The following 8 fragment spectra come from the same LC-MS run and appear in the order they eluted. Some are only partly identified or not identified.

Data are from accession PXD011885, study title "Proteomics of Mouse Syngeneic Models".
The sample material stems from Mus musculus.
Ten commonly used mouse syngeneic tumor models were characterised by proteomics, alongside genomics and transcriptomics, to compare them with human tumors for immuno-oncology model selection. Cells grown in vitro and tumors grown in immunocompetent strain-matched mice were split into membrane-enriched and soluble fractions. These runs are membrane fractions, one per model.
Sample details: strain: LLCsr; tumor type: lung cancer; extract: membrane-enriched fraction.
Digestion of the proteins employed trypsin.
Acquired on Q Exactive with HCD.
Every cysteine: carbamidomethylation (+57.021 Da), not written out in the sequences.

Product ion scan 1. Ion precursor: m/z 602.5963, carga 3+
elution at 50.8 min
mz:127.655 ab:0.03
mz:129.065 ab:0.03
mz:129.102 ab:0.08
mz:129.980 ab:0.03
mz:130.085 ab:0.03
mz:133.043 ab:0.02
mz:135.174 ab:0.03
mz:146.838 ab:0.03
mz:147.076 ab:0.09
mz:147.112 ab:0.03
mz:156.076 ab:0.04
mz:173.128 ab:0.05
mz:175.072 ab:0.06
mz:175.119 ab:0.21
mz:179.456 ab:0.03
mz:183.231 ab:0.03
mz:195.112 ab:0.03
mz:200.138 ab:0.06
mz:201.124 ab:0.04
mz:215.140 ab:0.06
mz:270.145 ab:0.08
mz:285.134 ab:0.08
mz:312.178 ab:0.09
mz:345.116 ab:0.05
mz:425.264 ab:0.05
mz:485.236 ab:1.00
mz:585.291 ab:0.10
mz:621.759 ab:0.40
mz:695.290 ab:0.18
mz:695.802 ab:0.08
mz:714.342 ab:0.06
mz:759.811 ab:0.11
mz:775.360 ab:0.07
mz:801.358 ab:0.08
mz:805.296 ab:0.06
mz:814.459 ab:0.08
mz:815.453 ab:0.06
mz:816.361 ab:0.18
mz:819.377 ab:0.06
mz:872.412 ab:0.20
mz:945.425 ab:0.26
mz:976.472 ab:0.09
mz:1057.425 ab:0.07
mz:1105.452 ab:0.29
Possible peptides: {"SSLEFHCGSSECIHR": "99%"}
Modified residues: only the fixed ones
Explained intensity: 51%
Bond coverage: 12 of 14
Ion assignments: 133.043 C(cam) immonium | 147.076 a2 | 173.128 internal SL-CO | 175.072 b2 | 175.119 y1 | 201.124 internal SL | 270.145 b3-H2O | 285.134 internal FH | 312.178 y2 | 425.264 y3 | 585.291 y4 | 621.759 y10²⁺ | 695.290 y11²⁺ | 714.342 y5 | 759.811 y12²⁺ | 801.358 y6 | 816.361 y13²⁺ | 945.425 y8 | 1105.452 y9

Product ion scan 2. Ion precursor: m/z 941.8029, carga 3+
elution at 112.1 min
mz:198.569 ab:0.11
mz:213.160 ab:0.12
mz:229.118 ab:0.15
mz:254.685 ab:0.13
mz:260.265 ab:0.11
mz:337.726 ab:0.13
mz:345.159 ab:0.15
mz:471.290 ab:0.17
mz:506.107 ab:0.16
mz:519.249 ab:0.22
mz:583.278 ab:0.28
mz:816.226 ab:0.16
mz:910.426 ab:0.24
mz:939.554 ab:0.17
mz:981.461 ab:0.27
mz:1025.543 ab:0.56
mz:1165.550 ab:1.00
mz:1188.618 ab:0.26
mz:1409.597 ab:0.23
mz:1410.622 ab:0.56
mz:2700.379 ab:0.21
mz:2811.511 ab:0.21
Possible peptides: {"ALCLGKPADVYLIDEPSAYLDSEQR": "90%"}
Modified residues: only the fixed ones
Explained intensity: 56%
Bond coverage: 7 of 24
Ion assignments: 229.118 internal ID | 345.159 b3 | 519.249 y4 | 583.278 y10²⁺ | 910.426 y7 | 981.461 y8 | 1025.543 b10 | 1165.550 y10 | 1188.618 b11

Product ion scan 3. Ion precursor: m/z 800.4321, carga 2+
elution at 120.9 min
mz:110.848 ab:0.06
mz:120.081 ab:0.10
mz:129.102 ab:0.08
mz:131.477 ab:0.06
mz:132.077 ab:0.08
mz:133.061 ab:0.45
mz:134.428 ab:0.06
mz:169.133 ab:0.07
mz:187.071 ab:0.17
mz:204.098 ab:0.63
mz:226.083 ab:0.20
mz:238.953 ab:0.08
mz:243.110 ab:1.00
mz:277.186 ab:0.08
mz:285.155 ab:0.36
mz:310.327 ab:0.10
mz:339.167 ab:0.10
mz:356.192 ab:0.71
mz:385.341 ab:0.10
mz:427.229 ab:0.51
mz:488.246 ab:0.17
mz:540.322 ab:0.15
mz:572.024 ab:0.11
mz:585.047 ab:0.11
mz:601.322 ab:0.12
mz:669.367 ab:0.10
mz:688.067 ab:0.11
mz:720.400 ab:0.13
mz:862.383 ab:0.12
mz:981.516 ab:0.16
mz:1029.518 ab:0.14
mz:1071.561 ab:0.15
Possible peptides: {"NQLALATWTIQGVAN": "99%"}
Modified residues: none
Explained intensity: 68%
Bond coverage: 6 of 14
Ion assignments: 133.061 y1 | 187.071 y2-NH3 | 204.098 y2 | 226.083 b2-NH3 | 243.110 b2 | 285.155 y3-H2O | 339.167 b3-NH3 | 356.192 b3 | 427.229 b4 | 488.246 y5 | 981.516 b9-H2O

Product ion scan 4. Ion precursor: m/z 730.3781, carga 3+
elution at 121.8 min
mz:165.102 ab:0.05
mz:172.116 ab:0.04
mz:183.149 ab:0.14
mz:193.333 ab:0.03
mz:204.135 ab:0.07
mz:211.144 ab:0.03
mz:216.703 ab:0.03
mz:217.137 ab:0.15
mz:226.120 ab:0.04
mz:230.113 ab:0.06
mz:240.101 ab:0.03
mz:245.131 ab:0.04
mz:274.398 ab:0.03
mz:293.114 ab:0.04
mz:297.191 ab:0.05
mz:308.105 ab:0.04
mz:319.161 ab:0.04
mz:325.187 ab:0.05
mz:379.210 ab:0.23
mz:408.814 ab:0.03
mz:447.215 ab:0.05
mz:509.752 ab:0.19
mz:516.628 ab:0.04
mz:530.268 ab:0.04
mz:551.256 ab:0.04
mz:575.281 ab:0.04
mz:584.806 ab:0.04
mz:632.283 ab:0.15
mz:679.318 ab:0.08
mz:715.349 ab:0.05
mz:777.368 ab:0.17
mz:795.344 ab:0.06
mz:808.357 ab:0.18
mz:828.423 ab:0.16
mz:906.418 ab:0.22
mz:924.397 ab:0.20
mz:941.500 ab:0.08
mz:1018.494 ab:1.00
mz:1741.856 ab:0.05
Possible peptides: {"MIGQIDGLITQLETTQQDGK": "99%"}
Modified residues: none
Explained intensity: 26%
Bond coverage: 10 of 19
Ion assignments: 204.135 y2 | 217.137 a2 | 245.131 b2 | 319.161 y3 | 447.215 y4 | 575.281 y5 | 715.349 b7 | 777.368 y7 | 828.423 b8 | 906.418 y8 | 941.500 b9

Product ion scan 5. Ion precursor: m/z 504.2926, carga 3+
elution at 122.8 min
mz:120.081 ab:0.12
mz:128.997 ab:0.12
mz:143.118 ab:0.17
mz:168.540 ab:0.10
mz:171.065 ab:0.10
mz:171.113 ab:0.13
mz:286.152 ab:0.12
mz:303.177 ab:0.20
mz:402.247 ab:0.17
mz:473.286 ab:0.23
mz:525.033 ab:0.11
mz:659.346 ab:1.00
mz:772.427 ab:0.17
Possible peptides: {"VAPSLSALIGEAVGAR": "90%"}
Modified residues: none
Explained intensity: 80%
Bond coverage: 6 of 15
Ion assignments: 143.118 a2 | 171.113 b2 | 286.152 y3-NH3 | 303.177 y3 | 402.247 y4 | 473.286 y5 | 659.346 y7 | 772.427 y8

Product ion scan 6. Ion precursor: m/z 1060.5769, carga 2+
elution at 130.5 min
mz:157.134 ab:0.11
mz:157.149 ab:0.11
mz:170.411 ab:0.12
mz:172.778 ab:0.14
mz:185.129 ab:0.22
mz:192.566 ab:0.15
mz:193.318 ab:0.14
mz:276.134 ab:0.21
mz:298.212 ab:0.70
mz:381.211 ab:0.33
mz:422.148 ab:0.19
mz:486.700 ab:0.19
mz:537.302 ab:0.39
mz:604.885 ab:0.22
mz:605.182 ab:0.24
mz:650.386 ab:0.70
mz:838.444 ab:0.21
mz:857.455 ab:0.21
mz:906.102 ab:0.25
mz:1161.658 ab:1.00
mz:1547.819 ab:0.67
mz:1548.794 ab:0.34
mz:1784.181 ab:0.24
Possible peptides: {"AIIFQGNTNPTDVVLGVFSK": "90%"}
Modified residues: none
Explained intensity: 64%
Bond coverage: 8 of 19
Ion assignments: 157.134 a2 | 185.129 b2 | 276.134 internal FQ | 298.212 b3 | 381.211 y3 | 537.302 y5 | 650.386 y6 | 838.444 y16²⁺ | 1161.658 y11 | 1547.819 y15

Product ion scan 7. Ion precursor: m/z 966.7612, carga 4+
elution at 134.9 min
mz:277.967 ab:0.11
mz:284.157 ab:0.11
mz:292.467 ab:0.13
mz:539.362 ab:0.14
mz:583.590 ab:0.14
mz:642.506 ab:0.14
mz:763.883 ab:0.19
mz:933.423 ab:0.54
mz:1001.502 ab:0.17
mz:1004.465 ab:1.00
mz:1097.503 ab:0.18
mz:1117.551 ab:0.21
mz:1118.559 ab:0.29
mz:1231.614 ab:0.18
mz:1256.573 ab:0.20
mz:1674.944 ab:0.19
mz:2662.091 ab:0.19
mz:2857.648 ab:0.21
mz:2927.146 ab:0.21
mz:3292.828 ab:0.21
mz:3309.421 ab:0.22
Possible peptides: {"LVPQNGPEALNGGPGLGPLIAGAQGGPQALIAAEEETQAR via the M+2 peak": "30%", "LVPQN[Deamidated]GPEALNGGPGLGPLIAGAQGGPQALIAAEEETQAR via the M+1 peak": "15%", "LVPQNGPEALN[Deamidated]GGPGLGPLIAGAQGGPQALIAAEEETQAR via the M+1 peak": "15%"}
The extra dalton could be deamidation or an isotope peak.
Ion assignments under the best match: 763.883 y14²⁺ | 933.423 y8 | 1004.465 y9 | 1117.551 y10 | 1118.559 y10+i

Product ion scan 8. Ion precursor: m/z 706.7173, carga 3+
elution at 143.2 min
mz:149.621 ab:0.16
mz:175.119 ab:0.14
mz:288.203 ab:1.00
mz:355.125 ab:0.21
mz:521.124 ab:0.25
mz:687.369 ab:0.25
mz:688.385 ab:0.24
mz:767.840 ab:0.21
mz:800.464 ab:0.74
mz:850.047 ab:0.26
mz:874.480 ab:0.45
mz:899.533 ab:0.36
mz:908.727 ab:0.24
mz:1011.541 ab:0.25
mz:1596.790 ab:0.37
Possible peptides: {"ISLDTPDFTDIVLQVGDIR via the M+1 peak": "90%"}
Modified residues: none
Explained intensity: 48%
Bond coverage: 5 of 18
Ion assignments: 175.119 y1 | 288.203 y2 | 688.385 y12²⁺ | 800.464 y7 | 899.533 y8